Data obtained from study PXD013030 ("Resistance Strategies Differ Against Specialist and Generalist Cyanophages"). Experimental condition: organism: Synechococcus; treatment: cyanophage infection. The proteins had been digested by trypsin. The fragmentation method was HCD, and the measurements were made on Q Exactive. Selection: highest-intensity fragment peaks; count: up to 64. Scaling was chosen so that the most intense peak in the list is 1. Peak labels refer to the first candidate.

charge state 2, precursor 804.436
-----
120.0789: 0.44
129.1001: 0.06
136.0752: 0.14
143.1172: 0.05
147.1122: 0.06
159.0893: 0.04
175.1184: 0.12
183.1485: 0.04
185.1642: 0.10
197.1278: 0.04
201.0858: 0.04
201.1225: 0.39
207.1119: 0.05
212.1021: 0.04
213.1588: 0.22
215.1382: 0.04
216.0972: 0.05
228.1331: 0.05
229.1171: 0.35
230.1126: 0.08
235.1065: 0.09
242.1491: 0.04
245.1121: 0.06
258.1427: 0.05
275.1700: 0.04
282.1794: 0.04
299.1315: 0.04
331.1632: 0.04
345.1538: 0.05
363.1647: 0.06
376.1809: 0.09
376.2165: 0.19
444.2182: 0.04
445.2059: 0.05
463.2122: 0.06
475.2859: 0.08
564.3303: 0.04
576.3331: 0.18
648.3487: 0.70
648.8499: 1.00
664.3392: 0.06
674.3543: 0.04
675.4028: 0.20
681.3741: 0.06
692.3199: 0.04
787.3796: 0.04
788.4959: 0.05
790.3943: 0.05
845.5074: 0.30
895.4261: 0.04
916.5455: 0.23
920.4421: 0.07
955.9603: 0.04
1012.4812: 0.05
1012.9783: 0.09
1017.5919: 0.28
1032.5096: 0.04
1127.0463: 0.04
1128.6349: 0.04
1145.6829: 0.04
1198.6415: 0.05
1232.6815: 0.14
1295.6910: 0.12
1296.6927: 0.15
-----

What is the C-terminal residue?
It is lysine (K).

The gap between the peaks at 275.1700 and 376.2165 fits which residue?
The residue mass of threonine (T) is 101.0477, which matches the gap of 101.0465.

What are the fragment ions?
147.1122: y1 +K
275.1700: y2 +Q
376.2165: y3 +T
475.2859: y4 +V
576.3331: y5 +T
675.4028: y6 +V
845.5074: y8 +GI
916.5455: y9 +A
1017.5919: y10 +T
1232.6815: y12 +SQ
229.1171: b2 +DI
376.1809: b3 +F
463.2122: b4 +S
692.3199: b6 +QT
129.1001: y1-H2O
258.1427: y2-NH3
681.3741: y13-H2O^2
445.2059: b4-H2O
201.1225: a2
185.1642: int(IV-CO)
207.1119: int(FS-CO)
212.1021: int(QT-H2O)
213.1588: int(IV)
216.0972: int(SQ)
230.1126: int(QT)
235.1065: int(FS)
242.1491: int(AGI)
345.1538: int(FSQ-H2O)
363.1647: int(FSQ)
120.0789: imm. F

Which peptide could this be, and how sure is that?
DIFSQTAGIVTVTQK (prob. 99%)

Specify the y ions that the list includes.
y1, y2, y3, y4, y5, y6, y8, y9, y10 and y12.

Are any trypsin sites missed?
There are none.